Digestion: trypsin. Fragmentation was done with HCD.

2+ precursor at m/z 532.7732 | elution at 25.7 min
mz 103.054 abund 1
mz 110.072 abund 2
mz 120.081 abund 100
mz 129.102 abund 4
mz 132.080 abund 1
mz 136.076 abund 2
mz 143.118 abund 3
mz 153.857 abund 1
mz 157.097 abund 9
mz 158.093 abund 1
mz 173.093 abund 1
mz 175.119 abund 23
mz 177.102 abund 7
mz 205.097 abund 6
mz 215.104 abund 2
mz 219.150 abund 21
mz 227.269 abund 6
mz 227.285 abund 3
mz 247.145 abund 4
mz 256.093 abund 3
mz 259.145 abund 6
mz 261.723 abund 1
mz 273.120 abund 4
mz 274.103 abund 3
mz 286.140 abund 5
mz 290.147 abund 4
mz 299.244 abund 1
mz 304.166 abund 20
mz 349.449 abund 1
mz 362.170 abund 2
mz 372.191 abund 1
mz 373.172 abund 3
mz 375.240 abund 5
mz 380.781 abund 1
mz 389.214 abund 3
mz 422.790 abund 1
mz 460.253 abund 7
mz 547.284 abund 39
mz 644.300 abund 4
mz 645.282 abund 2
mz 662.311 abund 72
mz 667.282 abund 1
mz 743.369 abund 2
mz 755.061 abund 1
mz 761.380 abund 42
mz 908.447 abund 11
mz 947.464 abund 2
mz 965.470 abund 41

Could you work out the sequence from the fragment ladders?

The precursor at m/z 532.7732 with charge 2+ has a neutral mass of 1063.532 Da.

y-ion series, C-terminus onward, starting at 19.018 (water plus a proton):
y1 175.119: +156.101 = R
y2 290.147: +115.028 = D
y3 389.214: +99.067 = V
y4 460.253: +71.039 = A
y5 547.284: +87.031 = S
y6 662.311: +115.027 = D
y7 761.380: +99.069 = V
y8 908.447: +147.067 = F
y9 965.470: +57.023 = G
Difference between MH+ and the last y ion: 99.07 = V

b series, N-terminal end first, starting from the mass of a proton (1.007):
b 157.097: +156.090 = a gap (could be R, or G + V, in either order)
b 304.166: +147.069 = F

Match = VGFVDSAVDR, mass (calc.) = 1063.530 Da.

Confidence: 99%
Peak identities:
120.081	imm F
129.102	a2
157.097	b2
158.093	y1-NH3
175.119	y1
177.102	int GF-CO
205.097	int GF
215.104	int VD
219.150	int FV-CO
247.145	int FV
256.093	int DSA-H2O
273.120	y2-NH3
274.103	int DSA
286.140	int AVD
290.147	y2
304.166	b3
362.170	int FVD
372.191	y3-NH3
373.172	int VDSA
389.214	y3
460.253	y4
547.284	y5
644.300	y6-H2O
645.282	y6-NH3
662.311	y6
743.369	y7-H2O
761.380	y7
908.447	y8
947.464	y9-H2O
965.470	y9